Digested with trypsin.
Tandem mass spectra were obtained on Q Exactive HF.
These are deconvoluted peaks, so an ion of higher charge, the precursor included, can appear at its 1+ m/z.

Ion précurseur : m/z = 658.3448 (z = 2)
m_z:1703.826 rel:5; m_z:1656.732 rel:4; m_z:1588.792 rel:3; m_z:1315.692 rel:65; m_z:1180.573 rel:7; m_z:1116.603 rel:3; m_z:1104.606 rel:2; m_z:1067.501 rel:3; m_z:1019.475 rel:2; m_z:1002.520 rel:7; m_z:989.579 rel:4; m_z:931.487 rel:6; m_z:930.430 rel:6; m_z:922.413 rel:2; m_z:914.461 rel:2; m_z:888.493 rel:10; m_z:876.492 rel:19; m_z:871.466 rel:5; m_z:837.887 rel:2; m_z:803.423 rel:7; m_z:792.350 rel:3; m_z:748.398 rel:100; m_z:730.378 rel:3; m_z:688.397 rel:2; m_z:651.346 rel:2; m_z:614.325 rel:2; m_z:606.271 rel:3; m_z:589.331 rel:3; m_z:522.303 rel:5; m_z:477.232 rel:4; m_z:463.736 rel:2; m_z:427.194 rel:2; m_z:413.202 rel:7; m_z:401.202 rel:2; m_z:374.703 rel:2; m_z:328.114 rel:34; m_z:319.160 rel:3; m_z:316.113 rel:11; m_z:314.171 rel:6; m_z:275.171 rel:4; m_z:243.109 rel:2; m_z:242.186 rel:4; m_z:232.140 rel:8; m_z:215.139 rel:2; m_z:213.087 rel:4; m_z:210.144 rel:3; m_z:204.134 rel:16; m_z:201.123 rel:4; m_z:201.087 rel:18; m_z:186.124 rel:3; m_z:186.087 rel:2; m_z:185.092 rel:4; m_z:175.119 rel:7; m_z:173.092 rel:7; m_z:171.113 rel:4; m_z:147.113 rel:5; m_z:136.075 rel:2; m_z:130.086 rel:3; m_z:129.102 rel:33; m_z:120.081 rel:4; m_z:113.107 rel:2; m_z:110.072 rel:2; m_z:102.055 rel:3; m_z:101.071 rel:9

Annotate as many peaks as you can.
y1 +K 147.11; y2 +G 204.13; y3 +A 275.17; y6 +NSL 589.33; y7 +V 688.40; y8 +D 803.42; y9 +Q 931.49; y10 +A 1002.52; b2 +AE 201.09; b3 +L 314.17; y1-H2O 129.10; y1-NH3 130.09; y2-H2O 186.12; y9-NH3 914.46; a2 173.09; precursor 1315.69; imm Q 101.07; imm E 102.06

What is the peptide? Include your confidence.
{"AELAQDVNSLAGK": "almost certain, 99%"}

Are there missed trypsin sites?
No missed sites.